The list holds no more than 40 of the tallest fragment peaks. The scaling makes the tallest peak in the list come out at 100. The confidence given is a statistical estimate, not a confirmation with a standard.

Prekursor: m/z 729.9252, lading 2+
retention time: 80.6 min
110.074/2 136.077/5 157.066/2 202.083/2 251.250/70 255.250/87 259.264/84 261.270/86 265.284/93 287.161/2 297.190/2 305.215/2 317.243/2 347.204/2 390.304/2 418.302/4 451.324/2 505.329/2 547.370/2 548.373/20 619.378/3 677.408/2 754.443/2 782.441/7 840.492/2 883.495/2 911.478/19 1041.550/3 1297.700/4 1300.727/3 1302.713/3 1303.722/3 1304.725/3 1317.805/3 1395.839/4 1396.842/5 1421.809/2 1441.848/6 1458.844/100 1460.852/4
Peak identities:
Imm-Y: 136.077
tag ion: 305.215
a1: 390.304
b1: 418.302
y1: 451.324
b2: 505.329
y2: 548.373
b3: 619.378
y3: 677.408
a4: 754.443
b4: 782.441
y4: 840.492
b5: 911.478
y6: 1041.550
precursor: 1458.844
Potential peptides:
  [+304.2071]-LSNYEPK[+304.2071]	fairly confident, 90%
Modified residues: a TMTpro tag on the N-terminus and a TMTpro tag on K7 | Calculated mass: 1457.8375 Da | Precursor mass error: -1.1 ppm | Matched intensity: 27% | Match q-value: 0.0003 | Neutral mass: 1457.836 Da | Order not shown by the fragments: none

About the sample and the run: The sample originates from Cricetulus griseus. Recorded for this sample: run type: fraction series; strain: CHO-K1 GS; material: cells; extract: tryptic peptides, high pH reversed-phase fraction; fraction: fraction 3. Enzyme used for proteolysis: trypsin. The experiment used timsTOF Pro as its mass spectrometer.